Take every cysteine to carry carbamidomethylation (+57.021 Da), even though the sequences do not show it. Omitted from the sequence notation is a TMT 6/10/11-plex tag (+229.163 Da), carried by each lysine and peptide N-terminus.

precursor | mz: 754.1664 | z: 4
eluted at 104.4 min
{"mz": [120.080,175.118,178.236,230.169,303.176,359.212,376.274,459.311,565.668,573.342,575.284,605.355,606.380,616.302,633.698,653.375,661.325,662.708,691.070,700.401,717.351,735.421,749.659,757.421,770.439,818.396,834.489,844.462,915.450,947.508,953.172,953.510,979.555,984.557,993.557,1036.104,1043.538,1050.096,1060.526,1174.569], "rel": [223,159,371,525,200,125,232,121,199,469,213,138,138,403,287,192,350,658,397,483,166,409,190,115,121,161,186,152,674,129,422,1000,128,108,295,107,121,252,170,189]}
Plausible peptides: {"ETDKYIKEFGSLPTTPSEQR": "99%"}
Mods: only the fixed ones; Theoretical neutral mass: 3012.6377 Da; Intensity explained: 48%; Taxon: Felis catus; Observed mass: 3012.636 Da; Order not shown by the fragments: T2-D3, K4-E8, F9-G10, P16-E18
Peak annotations: y(1) at 175.118, y(2) at 303.176, y(5) at 616.302, y(6) at 717.351, y(7) at 818.396, y(8) at 915.450, b(1) at 359.212, b(3) at 575.284, b(8)^3 at 565.668, b(10)^3 at 633.698, b(11)^2 at 993.557, b(11)^3 at 662.708, b(12)^2 at 1050.096, b(12)^3 at 700.401, b(11)-18^2 at 984.557, p-18^4 at 749.659, immonium F at 120.080, cleaved tag at 230.169

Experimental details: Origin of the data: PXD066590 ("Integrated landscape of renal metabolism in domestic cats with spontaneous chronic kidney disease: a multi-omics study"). The biological source of the sample is Felis catus. Conditions of this sample: material: kidney cortex. Proteolysis: trypsin. These spectra were measured on Orbitrap Fusion Lumos.